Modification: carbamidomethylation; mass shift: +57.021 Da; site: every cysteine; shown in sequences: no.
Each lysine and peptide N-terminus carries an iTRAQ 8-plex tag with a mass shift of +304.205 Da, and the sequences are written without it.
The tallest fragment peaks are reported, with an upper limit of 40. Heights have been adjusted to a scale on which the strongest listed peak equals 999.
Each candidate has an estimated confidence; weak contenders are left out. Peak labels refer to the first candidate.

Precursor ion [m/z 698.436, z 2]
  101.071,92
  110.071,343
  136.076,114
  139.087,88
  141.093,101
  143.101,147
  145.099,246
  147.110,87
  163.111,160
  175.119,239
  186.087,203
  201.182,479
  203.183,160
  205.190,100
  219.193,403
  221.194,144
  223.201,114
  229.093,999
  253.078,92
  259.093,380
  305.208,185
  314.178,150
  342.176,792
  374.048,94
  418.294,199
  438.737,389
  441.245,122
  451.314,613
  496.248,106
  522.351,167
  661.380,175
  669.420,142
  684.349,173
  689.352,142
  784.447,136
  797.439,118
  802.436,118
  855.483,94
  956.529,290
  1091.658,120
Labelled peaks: 451.314 = y_1 +K; 418.294 = b_1 +L
Putative peptide: LLEAVDK
P(correct): 35%
Close rivals: IQDGRAK, probability 10%; LLDLDAK, probability 5%
More than one peptide fits the precursor and some of the fragments.
Precursor neutral mass: 1394.857 Da

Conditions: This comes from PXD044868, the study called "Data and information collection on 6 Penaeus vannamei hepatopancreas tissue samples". The sample under study is from Penaeus vannamei. Conditions of this sample: material: hepatopancreas; treatment: white spot syndrome virus infection; time: 12 h post infection. Proteins were proteolysed with trypsin. Instrument | Q Exactive HF.